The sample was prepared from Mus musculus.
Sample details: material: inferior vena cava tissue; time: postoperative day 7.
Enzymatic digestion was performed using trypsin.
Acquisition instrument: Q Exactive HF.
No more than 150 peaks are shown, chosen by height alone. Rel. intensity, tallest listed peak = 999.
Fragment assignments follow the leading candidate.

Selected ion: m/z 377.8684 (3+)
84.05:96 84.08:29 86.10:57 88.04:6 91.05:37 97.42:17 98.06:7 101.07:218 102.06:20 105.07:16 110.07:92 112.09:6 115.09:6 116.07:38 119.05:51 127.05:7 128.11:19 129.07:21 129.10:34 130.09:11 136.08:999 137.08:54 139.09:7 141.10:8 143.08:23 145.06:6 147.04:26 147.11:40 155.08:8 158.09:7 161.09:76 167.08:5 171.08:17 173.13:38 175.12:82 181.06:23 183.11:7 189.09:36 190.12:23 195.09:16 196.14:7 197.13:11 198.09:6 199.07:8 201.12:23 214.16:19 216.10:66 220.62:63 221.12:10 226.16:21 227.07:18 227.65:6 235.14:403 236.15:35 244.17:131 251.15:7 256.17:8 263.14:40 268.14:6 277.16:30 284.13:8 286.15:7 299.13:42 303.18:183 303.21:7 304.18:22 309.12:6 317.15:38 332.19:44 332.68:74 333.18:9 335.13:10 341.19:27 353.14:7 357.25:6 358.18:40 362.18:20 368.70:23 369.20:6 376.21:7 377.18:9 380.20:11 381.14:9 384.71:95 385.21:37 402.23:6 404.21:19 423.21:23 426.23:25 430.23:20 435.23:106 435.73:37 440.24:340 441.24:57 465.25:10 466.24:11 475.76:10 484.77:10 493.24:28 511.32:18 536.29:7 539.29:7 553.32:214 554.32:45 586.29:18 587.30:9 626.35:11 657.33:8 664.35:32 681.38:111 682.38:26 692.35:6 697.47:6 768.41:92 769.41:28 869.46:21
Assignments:
* 175.12 = y1
* 303.18 = y3
* 440.24 = y4
* 220.62 = y4++
* 553.32 = y5
* 277.16 = y5++
* 681.38 = y6
* 341.19 = y6++
* 768.41 = y7
* 384.71 = y7++
* 869.46 = y8
* 435.23 = y8++
* 484.77 = y9++
* 263.14 = b2
* 158.09 = y1-NH3
* 286.15 = y3-NH3
* 423.21 = y4-NH3
* 536.29 = y5-NH3
* 664.35 = y6-NH3
* 332.68 = y6-NH3++
* 426.23 = y8-H2O++
* 475.76 = y9-H2O++
* 235.14 = a2
* 129.07 = GA internal
* 161.09 = TS-CO internal
* 171.08 = TS-H2O internal
* 173.13 = VT-CO internal
* 183.11 = VT-H2O internal
* 189.09 = TS internal
* 195.09 = HG internal
* 198.09 = SQ-H2O internal
* 201.12 = VT internal
* 216.10 = SQ internal
* 251.15 = IH internal
* 299.13 = TSQ-H2O internal
* 317.15 = TSQ internal
* 430.23 = TSQI internal
* 466.24 = SQIH internal
* 84.05 = immonium Q-NH3
* 86.10 = immonium L/I
* 101.07 = immonium Q
* 110.07 = immonium H
* 112.09 = immonium R-NH3
* 136.08 = immonium Y
* 137.08 = immonium Y isotope
* 221.12 = y4++ isotope
* 236.15 = a2 isotope
* 304.18 = y3 isotope
* 333.18 = y6-NH3++ isotope
* 385.21 = y7++ isotope
* 435.73 = y8++ isotope
* 441.24 = y4 isotope
* 682.38 = y6 isotope
* 769.41 = y7 isotope
Possible peptides:
- YVTSQIHGAR (very likely)
PTMs: none; Mass error: +0.1 ppm; Explained intensity: 79%; Stretches of unproven order: G8-A9